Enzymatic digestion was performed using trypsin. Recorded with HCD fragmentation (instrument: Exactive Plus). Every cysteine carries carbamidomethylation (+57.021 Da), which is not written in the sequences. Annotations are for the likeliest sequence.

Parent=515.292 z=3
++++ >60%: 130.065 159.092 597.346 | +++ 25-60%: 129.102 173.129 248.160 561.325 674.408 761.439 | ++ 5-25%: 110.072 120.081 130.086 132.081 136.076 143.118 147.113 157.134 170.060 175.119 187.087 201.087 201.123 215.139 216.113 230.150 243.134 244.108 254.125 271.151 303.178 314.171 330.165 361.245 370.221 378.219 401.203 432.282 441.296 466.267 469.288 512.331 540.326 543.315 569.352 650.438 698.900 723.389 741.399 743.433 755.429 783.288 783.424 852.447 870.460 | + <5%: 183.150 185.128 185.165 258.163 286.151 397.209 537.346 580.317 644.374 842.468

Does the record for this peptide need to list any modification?
No, none.

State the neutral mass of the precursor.
Take the m/z, subtract 1.00728, multiply what remains by 3, and you get 1542.854 Da.

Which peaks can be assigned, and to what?
y(1)-H2O (129.102); y(1)-NH3 (130.086); y(1) (147.113); AL-CO internal (157.134); immonium W (159.092); SL-CO internal (173.129); AL internal (185.128); EA internal (201.087); SL internal (201.123); LT internal (215.139); GW-CO internal (216.113); y(2)-H2O (230.150); LE internal (243.134); GW internal (244.108); y(2) (248.160); b(2)-NH3 (254.125); b(2) (271.151); LEA internal (314.171); SLE internal (330.165); y(3) (361.245); b(3) (370.221); SLEA internal (401.203); y(4) (432.282); a(4) (441.296); b(4) (469.288); a(5) (512.331); b(5) (540.326); y(5)-H2O (543.315); y(5) (561.325); a(6) (569.352); b(6)-NH3 (580.317); b(6) (597.346); y(6) (674.408); y(7)-H2O (743.433); a(7) (755.429); y(7) (761.439); b(7) (783.424); a(8) (842.468); b(8)-H2O (852.447); b(8) (870.460)

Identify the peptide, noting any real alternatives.
NRVVAGWSLEALTK
Probability correct: 99%
Other contenders: none found

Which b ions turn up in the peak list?
b2, b3, b4, b5, b6, b7 and b8.

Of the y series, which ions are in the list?
y1, y2, y3, y4, y5, y6 and y7.